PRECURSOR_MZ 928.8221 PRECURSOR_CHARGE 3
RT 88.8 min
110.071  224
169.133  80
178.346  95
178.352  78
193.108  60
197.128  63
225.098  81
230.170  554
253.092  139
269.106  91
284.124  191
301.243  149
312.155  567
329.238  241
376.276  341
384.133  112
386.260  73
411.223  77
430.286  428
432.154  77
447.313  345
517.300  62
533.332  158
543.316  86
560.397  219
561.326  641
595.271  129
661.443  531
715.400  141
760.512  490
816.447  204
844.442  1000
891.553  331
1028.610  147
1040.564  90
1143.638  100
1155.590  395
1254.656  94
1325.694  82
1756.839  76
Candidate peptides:
1. [TMT6plex]-VTMPGEPVDVAC[Carbamidomethyl]GVDHMVTLAK[TMT6plex], 0.99
Modified residues: a TMT 6/10/11-plex tag on the N-terminus, carbamidomethylation on C12 and a TMT 6/10/11-plex tag on K22; Molecular formula: C115[13C]8H204N28[15N]2O36S3; Precursor error: +0.7 ppm; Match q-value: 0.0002
Peaks accounted for: H immonium (110.071), internal PV-CO (169.133), internal PV (197.128), internal DH-CO (225.098), tag ion (230.170), internal DH (253.092), internal HM (269.106), internal PGE (284.124), a1 (301.243), internal PVD (312.155), b1 (329.238), y1 (376.276), internal DHM (384.133), internal PVDV (411.223), b2 (430.286), internal C[Carbamidomethyl]GVD (432.154), y2 (447.313), a3 (533.332), b3-H2O (543.316), y3 (560.397), b3 (561.326), internal PGEPVD (595.271), y4 (661.443), b5 (715.400), y5 (760.512), a6 (816.447), b6 (844.442), y6 (891.553), y7 (1028.610), b8 (1040.564), y8 (1143.638), b9 (1155.590), b10 (1254.656), b11 (1325.694), b15 (1756.839)

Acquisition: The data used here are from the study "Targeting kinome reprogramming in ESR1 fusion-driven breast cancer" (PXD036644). The study's record names Homo sapiens and Mus musculus. Sample conditions: material: patient-derived xenograft tumor; clinical group: ER-positive breast cancer; fraction: 05. The enzyme used for digestion was trypsin. Mass spectrometer: LTQ Orbitrap. Fragmentation method: HCD.